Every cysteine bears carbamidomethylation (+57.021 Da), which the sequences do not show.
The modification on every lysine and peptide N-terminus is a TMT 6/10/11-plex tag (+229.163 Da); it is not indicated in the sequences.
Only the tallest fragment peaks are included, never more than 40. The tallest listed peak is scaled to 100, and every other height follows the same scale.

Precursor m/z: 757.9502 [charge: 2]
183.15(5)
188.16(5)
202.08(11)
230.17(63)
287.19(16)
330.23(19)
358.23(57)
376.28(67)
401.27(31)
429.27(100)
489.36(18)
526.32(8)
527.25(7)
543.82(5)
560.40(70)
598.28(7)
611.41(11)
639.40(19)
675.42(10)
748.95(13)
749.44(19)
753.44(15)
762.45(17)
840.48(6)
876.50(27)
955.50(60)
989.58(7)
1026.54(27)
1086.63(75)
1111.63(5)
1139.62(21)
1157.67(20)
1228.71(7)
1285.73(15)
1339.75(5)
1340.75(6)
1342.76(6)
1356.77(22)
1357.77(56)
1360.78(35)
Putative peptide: GAAPINSDAIK 99%
PTMs: only the fixed ones
Elemental formula: C61[13C]8H117N15[15N]2O20
Precursor mass error: -0.8 ppm
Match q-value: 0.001
Precursor neutral mass: 1513.886 Da
Fragment annotation: 230.17 is intact tag; 287.19 is b1; 330.23 is a2; 358.23 is b2; 376.28 is y1; 401.27 is a3; 429.27 is b3; 489.36 is y2; 526.32 is b4; 527.25 is internal PINSD; 543.82 is y8++; 560.40 is y3; 598.28 is internal PINSDA; 611.41 is a5; 639.40 is b5; 675.42 is y4; 748.95 is precursor-H2O++; 749.44 is precursor-NH3++; 753.44 is b6; 762.45 is y5; 840.48 is b7; 876.50 is y6; 955.50 is b8; 989.58 is y7; 1026.54 is b9; 1086.63 is y8; 1111.63 is a10; 1139.62 is b10; 1157.67 is y9; 1228.71 is y10

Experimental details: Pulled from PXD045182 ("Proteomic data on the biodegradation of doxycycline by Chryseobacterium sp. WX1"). Source organism: Chryseobacterium sp. P567. A doxycycline-degrading bacterium, Chryseobacterium sp. WX1, was studied to understand the molecular basis of doxycycline degradation. Cells were grown in triplicate in degradation medium with or without doxycycline (50 mg/L) for 24 h, and proteomes were compared by TMT-labelled quantitative proteomics, with the pooled TMT sample fractionated into 14 runs. Recorded for this sample: strain: WX1; material: cells; time: 24 h; medium: doxycycline degradation medium. Protease for the digest: trypsin. Acquisition: HCD on Orbitrap Exploris 480.